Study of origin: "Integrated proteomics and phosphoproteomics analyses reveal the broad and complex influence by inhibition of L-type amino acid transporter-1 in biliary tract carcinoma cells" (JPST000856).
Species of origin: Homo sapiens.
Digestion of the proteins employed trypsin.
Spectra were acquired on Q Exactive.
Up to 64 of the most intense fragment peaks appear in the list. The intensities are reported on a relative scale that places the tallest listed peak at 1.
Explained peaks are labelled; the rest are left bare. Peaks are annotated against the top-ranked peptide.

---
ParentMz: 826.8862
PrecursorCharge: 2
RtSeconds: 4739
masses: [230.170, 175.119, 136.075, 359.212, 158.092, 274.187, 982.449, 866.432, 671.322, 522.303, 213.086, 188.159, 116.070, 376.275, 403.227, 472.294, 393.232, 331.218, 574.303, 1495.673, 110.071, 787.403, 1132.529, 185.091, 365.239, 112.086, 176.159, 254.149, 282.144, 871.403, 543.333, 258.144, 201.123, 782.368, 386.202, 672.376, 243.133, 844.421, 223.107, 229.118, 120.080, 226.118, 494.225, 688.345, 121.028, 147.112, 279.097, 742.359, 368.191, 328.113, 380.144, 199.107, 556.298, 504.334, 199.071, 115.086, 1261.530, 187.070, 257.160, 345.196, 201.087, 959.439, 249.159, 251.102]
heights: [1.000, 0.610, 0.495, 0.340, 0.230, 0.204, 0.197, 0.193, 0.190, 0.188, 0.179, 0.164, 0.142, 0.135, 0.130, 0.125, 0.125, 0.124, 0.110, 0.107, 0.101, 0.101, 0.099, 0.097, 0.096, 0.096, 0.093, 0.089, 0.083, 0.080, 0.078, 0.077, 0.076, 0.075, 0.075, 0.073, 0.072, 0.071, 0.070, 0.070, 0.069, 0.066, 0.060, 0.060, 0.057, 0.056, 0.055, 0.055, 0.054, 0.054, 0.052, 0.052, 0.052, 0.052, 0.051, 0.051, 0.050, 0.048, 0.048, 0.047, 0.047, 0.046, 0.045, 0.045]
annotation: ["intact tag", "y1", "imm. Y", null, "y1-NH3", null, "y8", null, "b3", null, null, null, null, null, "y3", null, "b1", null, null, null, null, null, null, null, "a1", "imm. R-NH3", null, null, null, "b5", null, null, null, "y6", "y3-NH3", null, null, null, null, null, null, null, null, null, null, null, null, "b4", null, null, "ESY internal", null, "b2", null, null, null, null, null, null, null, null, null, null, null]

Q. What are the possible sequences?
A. (tmt)-YYN(deam)AESYEVER
Confidence in the match: 95%
Alternatives: none found

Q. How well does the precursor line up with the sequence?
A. With a calculated m/z of 826.8857, the error comes to +0.6 ppm.

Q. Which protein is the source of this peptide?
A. ATP-binding cassette sub-family B member 6 (ABCB6, Q9NP58), residues 465 to 475.

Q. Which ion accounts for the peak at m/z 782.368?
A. m/z 782.368 is y6: the last 6 residues (SYEVER), charge 1+.